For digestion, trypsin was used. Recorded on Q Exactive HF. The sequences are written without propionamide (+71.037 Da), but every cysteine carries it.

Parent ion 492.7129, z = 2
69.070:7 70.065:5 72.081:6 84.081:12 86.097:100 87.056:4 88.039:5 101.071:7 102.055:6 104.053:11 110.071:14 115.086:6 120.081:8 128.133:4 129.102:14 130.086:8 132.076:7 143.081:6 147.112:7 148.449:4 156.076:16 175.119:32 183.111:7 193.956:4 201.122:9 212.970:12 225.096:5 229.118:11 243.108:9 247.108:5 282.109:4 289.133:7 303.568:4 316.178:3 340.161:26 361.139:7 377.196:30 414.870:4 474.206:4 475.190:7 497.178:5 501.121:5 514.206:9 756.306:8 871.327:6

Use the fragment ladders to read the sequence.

The precursor ion (m/z 492.7129, charge 2+) has a neutral mass of 983.411 Da.

y ladder, read from the C-terminal end, beginning with water plus a proton (19.018):
y1 156.076: +137.058 = H
y2 243.108: +87.032 = S
y3 340.161: +97.053 = P
y4 514.206: +174.045 = C(+71.04)
y6 756.306: +242.100 = a gap that fits N + Q (order open)
y7 871.327: +115.021 = D
Intact peptide (MH+) less the final y ion: 113.09 = L/I

The steps fix LD[242.100]CPSH, where a mass stands for residues that they leave open. L is written for L/I.

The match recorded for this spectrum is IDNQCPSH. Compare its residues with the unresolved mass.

Gap 242.100 -> NQ (242.102)
Its calculated mass is 983.413 Da, and the precursor gives 983.411.

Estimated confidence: confident
Matched peaks:
70.07 imm(P)
86.10 imm(L/I)
87.06 imm(N)
88.04 imm(D)
101.07 imm(Q)
110.07 imm(H)
156.08 y(1)
201.12 a(2)
225.10 y(2)-H2O
229.12 b(2)
243.11 y(2)
340.16 y(3)
514.21 y(4)
756.31 y(6)
871.33 y(7)